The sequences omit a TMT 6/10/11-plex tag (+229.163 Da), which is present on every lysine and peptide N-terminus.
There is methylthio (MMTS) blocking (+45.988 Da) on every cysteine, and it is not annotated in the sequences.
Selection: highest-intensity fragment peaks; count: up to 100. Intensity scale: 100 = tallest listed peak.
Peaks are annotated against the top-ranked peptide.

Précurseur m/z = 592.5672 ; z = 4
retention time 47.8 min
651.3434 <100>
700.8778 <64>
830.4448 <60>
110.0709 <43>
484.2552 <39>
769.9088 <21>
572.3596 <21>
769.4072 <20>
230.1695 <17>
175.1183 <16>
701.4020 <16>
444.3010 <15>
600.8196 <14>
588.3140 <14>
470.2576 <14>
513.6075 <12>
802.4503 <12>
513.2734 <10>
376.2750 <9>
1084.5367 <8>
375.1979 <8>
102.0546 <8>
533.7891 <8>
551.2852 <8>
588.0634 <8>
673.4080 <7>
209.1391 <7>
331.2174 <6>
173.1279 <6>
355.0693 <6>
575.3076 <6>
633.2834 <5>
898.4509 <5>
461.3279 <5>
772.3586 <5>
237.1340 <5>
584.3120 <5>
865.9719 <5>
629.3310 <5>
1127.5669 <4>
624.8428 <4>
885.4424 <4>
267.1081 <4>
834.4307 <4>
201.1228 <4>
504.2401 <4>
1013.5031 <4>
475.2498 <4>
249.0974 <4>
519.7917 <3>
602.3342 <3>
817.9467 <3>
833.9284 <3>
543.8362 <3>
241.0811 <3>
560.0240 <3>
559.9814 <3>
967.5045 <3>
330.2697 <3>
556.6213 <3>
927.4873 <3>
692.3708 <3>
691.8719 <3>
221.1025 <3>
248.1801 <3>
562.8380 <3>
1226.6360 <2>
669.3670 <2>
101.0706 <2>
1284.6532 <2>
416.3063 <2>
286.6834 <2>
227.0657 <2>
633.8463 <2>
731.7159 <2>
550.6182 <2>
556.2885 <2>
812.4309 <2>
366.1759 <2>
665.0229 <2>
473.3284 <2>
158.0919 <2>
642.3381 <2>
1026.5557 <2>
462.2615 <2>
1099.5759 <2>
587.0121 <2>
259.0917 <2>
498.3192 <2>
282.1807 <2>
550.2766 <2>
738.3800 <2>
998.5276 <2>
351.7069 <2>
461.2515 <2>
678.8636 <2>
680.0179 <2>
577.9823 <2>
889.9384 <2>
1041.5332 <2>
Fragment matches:
175.12: y1
375.20: y3
504.24: y4
633.28: y5
551.29: y9++
600.82: y10++
651.34: y11++
700.88: y12++
769.41: y13++
513.27: y13+++
833.93: y14++
556.29: y14+++
898.45: y15++
331.22: b1
444.30: b2
572.36: b3
701.40: b4
830.44: b5
967.50: b6
484.26: b6++
533.79: b7++
584.31: b8++
633.85: b9++
669.37: b10++
665.02: b15+++
731.72: b17+++
158.09: y1-NH3
772.36: y6-NH3
885.44: y7-NH3
1013.50: y8-NH3
1084.54: y9-NH3
1284.65: y11-NH3
642.34: y11-H2O++
691.87: y12-H2O++
692.37: y12-NH3++
889.94: y15-NH3++
812.43: b5-H2O
475.25: b6-H2O++
575.31: b8-H2O++
624.84: b9-H2O++
416.31: a2
673.41: a4
802.45: a5
588.06: precursor-H2O++++
588.31: precursor-NH3++++
173.13: int VT-CO
201.12: int VT
209.14: int HV-CO
237.13: int HV
241.08: int EE-H2O
249.10: int EH-H2O
259.09: int EE
267.11: int EH
366.18: int EHV
101.07: imm. Q
102.05: imm. E
110.07: imm. H
230.17: intact tag
513.61: y13+++ M+1
556.62: y14+++ M+1
769.91: y13++ M+1
834.43: y14++ M+1
Possible peptides: {"TLQEEHVTVAQLREEAER": "99%"}
PTMs: only the fixed ones | Elemental formula: C97[13C]4H168N29[15N]O35 | Calculated mass: 2366.2393 Da | Error: +0.2 ppm | Cleavages seen: 14 of 17 | Residues whose order the peaks leave open: Q11-R13, A16-E17

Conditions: The origin of the sample is Mus musculus. Protein cleavage by trypsin. MS instrument: Orbitrap Fusion Lumos.